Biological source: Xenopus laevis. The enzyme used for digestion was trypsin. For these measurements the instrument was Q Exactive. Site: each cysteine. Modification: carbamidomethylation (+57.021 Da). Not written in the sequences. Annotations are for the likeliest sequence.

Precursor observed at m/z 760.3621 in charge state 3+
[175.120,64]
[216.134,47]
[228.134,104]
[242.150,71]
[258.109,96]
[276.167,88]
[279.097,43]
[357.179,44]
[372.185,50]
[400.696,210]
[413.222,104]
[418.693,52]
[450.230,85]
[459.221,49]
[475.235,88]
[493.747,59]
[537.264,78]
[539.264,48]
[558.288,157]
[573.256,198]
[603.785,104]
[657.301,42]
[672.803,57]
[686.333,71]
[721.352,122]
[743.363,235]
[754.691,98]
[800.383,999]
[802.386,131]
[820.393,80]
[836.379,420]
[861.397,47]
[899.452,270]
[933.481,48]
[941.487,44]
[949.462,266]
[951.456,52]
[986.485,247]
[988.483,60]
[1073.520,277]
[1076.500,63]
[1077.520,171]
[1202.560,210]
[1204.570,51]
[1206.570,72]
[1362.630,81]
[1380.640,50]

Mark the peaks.
175.120 [y1], 216.134 [b2], 228.134 [GGI internal], 242.150 [LQ internal], 258.109 [QE internal], 276.167 [y2], 279.097 [YD internal], 357.179 [DLQ internal], 372.185 [y6 2+], 400.696 [y7 2+], 413.222 [y3], 418.693 [b7 2+], 450.230 [y8 2+], 459.221 [b4], 475.235 [b8 2+], 493.747 [y9 2+], 537.264 [y10 2+], 539.264 [b9 2+], 558.288 [b5], 573.256 [y4], 603.785 [b10 2+], 657.301 [y12-NH3 2+], 721.352 [b6], 743.363 [y6], 754.691 [parent-NH3 3+], 800.383 [y7], 836.379 [b7], 861.397 [y15 2+], 899.452 [y8], 949.462 [b8], 986.485 [y9], 1073.520 [y10], 1077.520 [b9], 1202.560 [y11], 1206.570 [b10], 1362.630 [b12-H2O], 1380.640 [b12]

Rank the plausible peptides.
{"KSQDVYDLQESSVGGICHTR": "99%"}

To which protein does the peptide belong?
Vitellogenin-A2 (P18709), residues 146 to 165 (shared; other genes: 1).

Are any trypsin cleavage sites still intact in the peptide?
1 found, after K1.